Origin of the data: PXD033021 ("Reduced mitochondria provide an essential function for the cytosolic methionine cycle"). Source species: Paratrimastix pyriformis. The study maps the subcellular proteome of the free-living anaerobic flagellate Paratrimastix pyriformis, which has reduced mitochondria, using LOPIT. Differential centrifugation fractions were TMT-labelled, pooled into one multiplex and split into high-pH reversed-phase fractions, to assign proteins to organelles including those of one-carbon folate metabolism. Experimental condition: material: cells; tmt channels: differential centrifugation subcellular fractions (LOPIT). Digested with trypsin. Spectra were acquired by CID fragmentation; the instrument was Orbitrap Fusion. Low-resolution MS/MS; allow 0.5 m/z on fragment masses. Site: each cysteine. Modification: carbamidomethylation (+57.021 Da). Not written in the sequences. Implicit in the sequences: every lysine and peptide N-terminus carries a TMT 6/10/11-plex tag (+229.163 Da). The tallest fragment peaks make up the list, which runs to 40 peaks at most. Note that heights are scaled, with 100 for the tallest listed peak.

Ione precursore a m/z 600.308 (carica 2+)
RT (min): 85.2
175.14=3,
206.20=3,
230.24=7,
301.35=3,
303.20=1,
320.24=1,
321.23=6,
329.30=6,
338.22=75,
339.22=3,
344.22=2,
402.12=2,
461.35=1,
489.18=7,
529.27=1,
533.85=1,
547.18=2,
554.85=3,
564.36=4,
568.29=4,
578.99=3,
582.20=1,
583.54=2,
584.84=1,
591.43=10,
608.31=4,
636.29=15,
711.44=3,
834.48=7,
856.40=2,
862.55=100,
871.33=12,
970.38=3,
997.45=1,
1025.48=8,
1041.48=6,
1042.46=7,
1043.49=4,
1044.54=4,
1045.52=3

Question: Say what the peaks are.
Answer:
y1 +R 175.14
y2 +Y 338.22
y4 +PE 564.36
y5 +F 711.44
y6 +C 871.33
b1 +V 329.30
b2 +C 489.18
b3 +F 636.29
b5 +PE 862.55
b6 +Y 1025.48
y2-H2O 320.24
y2-NH3 321.23
y4-NH3 547.18
a1 301.35
a2 461.35
a3 608.31
a5 834.48
p-H2O(2+) 591.43

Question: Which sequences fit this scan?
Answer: VCFPEYR
ID confidence: 98%
Runners-up: -

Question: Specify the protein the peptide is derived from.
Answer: Guanine nucleotide-binding protein alpha-1 subunit (PAPYR_2574, A0ABQ8URP4), residues 264 to 270.